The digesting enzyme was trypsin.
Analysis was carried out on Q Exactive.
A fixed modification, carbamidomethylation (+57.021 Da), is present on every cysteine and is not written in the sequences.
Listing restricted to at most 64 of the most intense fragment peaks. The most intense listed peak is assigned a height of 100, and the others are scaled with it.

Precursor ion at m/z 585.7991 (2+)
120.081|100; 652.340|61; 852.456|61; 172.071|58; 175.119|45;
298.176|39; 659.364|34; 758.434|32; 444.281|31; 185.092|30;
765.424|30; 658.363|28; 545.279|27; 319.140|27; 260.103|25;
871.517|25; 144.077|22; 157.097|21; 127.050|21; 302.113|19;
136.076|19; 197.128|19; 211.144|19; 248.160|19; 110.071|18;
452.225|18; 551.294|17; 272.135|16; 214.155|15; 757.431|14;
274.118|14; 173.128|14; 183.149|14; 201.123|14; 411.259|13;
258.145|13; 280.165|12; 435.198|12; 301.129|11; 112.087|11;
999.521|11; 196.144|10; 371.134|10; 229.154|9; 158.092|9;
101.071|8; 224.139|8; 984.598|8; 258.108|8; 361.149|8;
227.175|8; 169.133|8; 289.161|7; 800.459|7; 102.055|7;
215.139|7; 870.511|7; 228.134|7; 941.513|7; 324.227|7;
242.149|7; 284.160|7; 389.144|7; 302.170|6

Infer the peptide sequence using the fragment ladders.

The precursor at m/z 585.7991 with charge 2+ has a neutral mass of 1169.584 Da.

Stepping through the y ions from the C-terminus, beginning from water plus a proton (19.018):
y1 175.119: +156.101 = R
y2 289.161: +114.042 = N
y3 452.225: +163.064 = Y
y4 551.294: +99.069 = V
y5 652.340: +101.046 = T
y6 765.424: +113.084 = L/I
y7 852.456: +87.032 = S
y8 999.521: +147.065 = F
From the last y ion to the whole peptide (MH+): 171.07 = a gap, perhaps G + N

From a start of one proton (1.007), the b ions read from the N-terminal end:
b2 172.071: +171.064 = a gap, perhaps G + N
b3 319.140: +147.069 = F

Putting the steps together: <171.064>FSLTVYNR. This is not a full sequence. Leu and Ile weigh the same, so both are written L.

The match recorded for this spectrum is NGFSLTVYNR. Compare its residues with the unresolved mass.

171.064 = NG (calculated 171.064)
The peptide's calculated mass is 1169.583 Da.

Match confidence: 0.99
Explained peaks:
ion	m/z
R-NH3 immonium	112.087
F immonium	120.081
Y immonium	136.076
a2	144.077
y1-NH3	158.092
b2	172.071
int(SL-CO)	173.128
y1	175.119
int(LT-H2O)	197.128
int(SL)	201.123
int(LT)	215.139
y2-NH3	272.135
int(SLT-H2O)	284.160
y2	289.161
b3-H2O	301.129
b3-NH3	302.113
int(SLT)	302.170
b3	319.140
b4-NH3	389.144
y3-NH3	435.198
y3	452.225
y4	551.294
y5	652.340
y6	765.424
y7	852.456
y8	999.521